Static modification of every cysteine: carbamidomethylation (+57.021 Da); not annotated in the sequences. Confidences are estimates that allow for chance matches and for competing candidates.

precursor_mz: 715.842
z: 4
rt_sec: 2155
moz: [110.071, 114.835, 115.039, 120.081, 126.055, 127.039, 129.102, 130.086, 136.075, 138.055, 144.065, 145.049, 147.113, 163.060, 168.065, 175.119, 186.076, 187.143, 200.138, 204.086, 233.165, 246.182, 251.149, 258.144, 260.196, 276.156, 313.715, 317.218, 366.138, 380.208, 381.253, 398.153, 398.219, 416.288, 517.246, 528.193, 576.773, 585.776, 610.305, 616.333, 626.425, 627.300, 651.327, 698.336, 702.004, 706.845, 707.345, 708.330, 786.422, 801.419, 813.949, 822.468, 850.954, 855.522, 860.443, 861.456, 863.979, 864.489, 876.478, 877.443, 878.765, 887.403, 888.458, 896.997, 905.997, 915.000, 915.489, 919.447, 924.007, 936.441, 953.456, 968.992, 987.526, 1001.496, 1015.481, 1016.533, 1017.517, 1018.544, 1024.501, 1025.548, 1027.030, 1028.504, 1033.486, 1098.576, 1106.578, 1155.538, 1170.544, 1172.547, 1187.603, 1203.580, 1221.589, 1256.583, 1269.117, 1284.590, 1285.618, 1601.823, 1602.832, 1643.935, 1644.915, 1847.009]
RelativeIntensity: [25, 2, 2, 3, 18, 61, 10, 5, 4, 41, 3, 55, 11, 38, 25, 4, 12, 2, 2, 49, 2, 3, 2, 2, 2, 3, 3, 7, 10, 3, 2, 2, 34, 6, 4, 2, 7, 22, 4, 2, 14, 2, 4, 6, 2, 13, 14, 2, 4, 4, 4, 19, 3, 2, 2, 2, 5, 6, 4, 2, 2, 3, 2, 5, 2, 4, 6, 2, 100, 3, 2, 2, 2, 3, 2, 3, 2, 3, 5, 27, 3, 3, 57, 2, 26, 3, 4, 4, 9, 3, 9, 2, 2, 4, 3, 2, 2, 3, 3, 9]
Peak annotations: {"y1 +K": 147.11, "y2 +V": 246.18, "y3 +A": 317.22, "y4 +V": 416.29, "y6 +PL": 626.43, "y6(2+)": 313.72, "y8 +TQ": 855.52, "y1-H2O": 129.10, "y1-NH3": 130.09, "b8-NH3": 1001.50, "HexNAc fragment oxonium": 138.06, "HexNAc fragment oxonium": 144.07, "HexNAc-2H2O oxonium": 168.07, "HexNAc-H2O oxonium": 186.08, "HexNAc oxonium": 204.09, "HexHexNAc oxonium": 366.14, "Hex2HexNAc oxonium": 528.19, "Y1(3+)": 616.33, "Y0(2+)": 822.47, "Y1(2+)": 924.01, "Y2(2+)": 1025.55, "Y3(2+)": 1106.58, "Y4(2+)": 1187.60, "Y0": 1643.94, "Y1": 1847.01, "int(PLVA)": 381.25, "imm H": 110.07, "imm F": 120.08, "imm Y": 136.08}
Best candidate: KFHVN[Glycan:HexNAc2Hex5]YTQPLVAVK
ID confidence: 90%
Modifications: an N-glycan of composition HexNAc2Hex5 on N5; Elemental formula: C124H198N22O54; Theoretical neutral mass: 2859.3424 Da; Order taken from the database: K1-Y6, T7-Q8, P9-L10

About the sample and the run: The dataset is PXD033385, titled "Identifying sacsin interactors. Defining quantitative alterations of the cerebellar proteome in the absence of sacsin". Species in the dataset: Homo sapiens and Mus musculus. The study asks what sacsin, the protein lost in the neurodegenerative ataxia ARSACS, does in neurons. Endogenous sacsin was immunoprecipitated from SH-SY5Y cells differentiated into neurons, with SACS knockout cells as the negative control, to find its interactors. Label-free proteomics compared cerebella of 5-month-old Sacs knockout and wild-type mice (3 each, each injected twice). Recorded for this sample: strain: C57BL/6; material: cerebellum; genotype: Sacs knockout; extract: whole tissue lysate (8 M urea); method: Orbitrap Exploris 480. Protease used: trypsin. Fragmentation by HCD.